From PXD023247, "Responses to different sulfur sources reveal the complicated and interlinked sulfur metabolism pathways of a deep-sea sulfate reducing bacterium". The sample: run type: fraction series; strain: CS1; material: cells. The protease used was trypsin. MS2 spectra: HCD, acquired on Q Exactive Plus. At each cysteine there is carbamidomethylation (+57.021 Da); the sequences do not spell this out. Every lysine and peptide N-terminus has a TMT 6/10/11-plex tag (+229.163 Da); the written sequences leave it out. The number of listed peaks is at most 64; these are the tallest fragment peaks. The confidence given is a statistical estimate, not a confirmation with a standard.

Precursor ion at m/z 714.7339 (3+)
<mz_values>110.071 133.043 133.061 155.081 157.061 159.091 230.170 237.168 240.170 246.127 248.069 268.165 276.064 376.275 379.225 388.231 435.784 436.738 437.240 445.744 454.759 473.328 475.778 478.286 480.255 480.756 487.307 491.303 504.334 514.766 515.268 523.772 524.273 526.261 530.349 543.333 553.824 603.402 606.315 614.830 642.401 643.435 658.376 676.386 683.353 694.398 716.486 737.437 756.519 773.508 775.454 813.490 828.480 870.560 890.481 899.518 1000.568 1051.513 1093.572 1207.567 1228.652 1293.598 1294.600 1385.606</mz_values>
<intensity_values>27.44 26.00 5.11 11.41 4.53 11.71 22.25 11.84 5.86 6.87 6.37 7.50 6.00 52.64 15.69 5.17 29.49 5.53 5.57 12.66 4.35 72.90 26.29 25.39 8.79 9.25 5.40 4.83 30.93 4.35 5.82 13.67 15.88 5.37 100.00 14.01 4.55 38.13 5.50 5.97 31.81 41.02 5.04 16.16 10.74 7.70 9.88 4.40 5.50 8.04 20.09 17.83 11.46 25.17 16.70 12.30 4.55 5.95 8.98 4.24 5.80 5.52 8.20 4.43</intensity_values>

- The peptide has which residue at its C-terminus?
  Lysine (K).

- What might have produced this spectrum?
  1) EEILVHVGPSDFVDK 99%

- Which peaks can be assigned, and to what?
  376.275 y1
110.071 Imm-H
475.778 b6++
230.170 cleaved tag
813.490 b5
1093.572 y8
491.303 y2
553.824 b8++
737.437 y4
Probable co-eluting peptide: TFPTVDCSSCILGPK (3+), giving y2 473.328, b2 478.286, y3 530.349, y4 643.435, b4 676.386, y5 756.519, b5 775.454, b6 890.481